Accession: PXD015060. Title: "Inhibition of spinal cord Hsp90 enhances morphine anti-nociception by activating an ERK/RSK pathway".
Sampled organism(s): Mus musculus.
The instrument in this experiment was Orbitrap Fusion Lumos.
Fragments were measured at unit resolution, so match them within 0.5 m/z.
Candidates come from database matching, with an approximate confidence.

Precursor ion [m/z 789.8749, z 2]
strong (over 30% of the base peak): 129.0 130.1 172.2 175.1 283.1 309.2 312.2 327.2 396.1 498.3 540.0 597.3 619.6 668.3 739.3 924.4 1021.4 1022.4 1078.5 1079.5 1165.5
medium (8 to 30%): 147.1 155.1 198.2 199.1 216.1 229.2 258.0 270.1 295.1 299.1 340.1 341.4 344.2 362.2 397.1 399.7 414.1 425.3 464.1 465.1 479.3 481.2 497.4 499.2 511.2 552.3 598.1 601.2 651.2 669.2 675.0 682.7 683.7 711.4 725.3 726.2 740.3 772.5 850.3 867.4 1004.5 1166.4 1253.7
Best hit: (-17.03)-QSQSSGPGQAAVWHR
Est. probability: 0.99
Elemental formula: C67H99N23O22
Theoretical neutral mass: 1577.7335 Da
Error: +1.1 ppm
Protein: 26S proteasome non-ATPase regulatory subunit 13 (Psmd13, Q9WVJ2)
Location: 10-24
Taxon: Mus musculus
Precursor neutral mass: 1577.735 Da
Order not shown by the fragments: Q1-S2
Explained peaks:
| m/z | ion |
|---|---|
| 175.1 | y1+ |
| 199.1 | b2+ |
| 295.1 | y2-NH3+ |
| 299.1 | a3+ |
| 312.2 | y2+ |
| 327.2 | b3+ |
| 396.1 | b4-H2O+ |
| 414.1 | b4+ |
| 481.2 | y3-NH3+ |
| 498.3 | y3+ |
| 499.2 | y3+ M+1 |
| 511.2 | y9++ |
| 540.0 | y10++ |
| 597.3 | y4+ |
| 598.1 | y4+ M+1 |
| 651.2 | y5-NH3+ |
| 668.3 | y5+ |
| 669.2 | y5+ M+1 |
| 739.3 | y6+ |
| 740.3 | y6+ M+1 |
| 850.3 | y7-NH3+ |
| 867.4 | y7+ |
| 924.4 | y8+ |
| 1004.5 | y9-NH3+ |
| 1021.4 | y9+ |
| 1022.4 | y9+ M+1 |
| 1078.5 | y10+ |
| 1079.5 | y10+ M+1 |
| 1165.5 | y11+ |
| 1166.4 | y11+ M+1 |